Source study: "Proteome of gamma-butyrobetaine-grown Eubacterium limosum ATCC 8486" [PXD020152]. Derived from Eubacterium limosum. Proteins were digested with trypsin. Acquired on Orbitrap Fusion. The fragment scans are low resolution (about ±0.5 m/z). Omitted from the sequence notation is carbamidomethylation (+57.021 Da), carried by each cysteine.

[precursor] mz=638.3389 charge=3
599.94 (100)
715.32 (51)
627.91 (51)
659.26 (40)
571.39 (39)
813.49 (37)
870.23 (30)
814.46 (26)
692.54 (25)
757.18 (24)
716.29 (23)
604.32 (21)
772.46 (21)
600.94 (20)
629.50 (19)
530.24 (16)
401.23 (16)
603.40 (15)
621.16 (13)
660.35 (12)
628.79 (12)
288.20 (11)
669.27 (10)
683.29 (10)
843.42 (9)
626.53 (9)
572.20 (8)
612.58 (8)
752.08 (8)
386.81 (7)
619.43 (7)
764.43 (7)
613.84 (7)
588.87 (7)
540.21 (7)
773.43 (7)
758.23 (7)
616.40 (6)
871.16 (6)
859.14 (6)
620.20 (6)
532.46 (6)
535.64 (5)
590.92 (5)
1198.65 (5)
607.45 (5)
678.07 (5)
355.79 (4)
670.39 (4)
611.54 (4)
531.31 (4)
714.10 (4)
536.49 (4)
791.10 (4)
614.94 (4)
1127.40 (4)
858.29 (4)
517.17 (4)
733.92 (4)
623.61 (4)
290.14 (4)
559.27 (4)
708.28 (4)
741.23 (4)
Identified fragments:
288.20,y2
401.23,y3
530.24,y4
659.26,y5
772.46,y6
386.81,y6++
843.42,y7
1198.65,y10
599.94,y10++
559.27,b5
616.40,b6
715.32,b7
535.64,b10++
571.39,b11++
627.91,b12++
692.54,b13++
757.18,b14++
813.49,b15++
870.23,b16++
683.29,b13-H2O++
669.27,y12-NH3++ or y12-H2O++
531.31,y4 isotope
660.35,y5 isotope
716.29,b7 isotope
773.43,y6 isotope
Proposed peptides: {"KDPFAGVPEEAIEEILR": "high, 99%"}
Mods: none; Elemental formula: C86H137N21O28; Calculated monoisotopic mass: 1911.9942 Da; Error: +0.4 ppm; Intensity explained: 65%; Cleavages seen: 10 of 16; Neutral mass: 1911.995 Da